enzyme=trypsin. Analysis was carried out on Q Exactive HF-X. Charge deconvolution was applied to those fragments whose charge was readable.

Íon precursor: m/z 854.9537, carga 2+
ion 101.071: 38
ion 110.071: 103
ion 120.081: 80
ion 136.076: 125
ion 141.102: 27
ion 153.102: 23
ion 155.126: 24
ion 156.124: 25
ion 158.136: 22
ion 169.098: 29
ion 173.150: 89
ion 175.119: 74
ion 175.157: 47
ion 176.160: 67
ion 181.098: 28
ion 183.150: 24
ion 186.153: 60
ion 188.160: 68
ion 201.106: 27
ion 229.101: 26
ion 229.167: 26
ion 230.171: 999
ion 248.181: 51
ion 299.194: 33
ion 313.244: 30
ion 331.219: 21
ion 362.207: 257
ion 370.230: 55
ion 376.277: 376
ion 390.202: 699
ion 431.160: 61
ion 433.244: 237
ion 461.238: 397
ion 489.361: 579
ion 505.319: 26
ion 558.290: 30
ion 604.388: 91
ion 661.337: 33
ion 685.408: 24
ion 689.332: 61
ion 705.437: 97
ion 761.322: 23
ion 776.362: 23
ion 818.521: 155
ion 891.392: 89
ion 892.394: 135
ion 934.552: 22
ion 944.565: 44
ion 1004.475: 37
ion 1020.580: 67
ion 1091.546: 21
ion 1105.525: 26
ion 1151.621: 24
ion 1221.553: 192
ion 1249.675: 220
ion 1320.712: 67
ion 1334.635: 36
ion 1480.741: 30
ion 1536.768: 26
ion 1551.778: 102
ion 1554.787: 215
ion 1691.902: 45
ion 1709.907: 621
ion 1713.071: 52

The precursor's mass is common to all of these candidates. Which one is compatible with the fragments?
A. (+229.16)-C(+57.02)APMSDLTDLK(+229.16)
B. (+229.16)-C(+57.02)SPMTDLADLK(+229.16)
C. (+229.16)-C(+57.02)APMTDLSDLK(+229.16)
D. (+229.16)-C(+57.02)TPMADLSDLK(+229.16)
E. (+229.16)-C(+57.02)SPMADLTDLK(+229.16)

A, which is (+229.16)-C(+57.02)APMSDLTDLK(+229.16).

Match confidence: 0.99
Fragment matches: y1 +K(+229.16) 376.277; y2 +L 489.361; y3 +D 604.388; y4 +T 705.437; y5 +L 818.521; y7 +SD 1020.580; y8 +M 1151.621; b1 +(+229.16)-C(+57.02) 390.202; b2 +A 461.238; b3 +P 558.290; b4 +M 689.332; b5 +S 776.362; b6 +D 891.392; b7 +L 1004.475; b8 +T 1105.525; a1 362.207; a2 433.244; a4 661.337; int AP-28 141.102; int AP 169.098; int PM-28 201.106; int PM 229.101; int PMSD 431.160; tag ion 230.171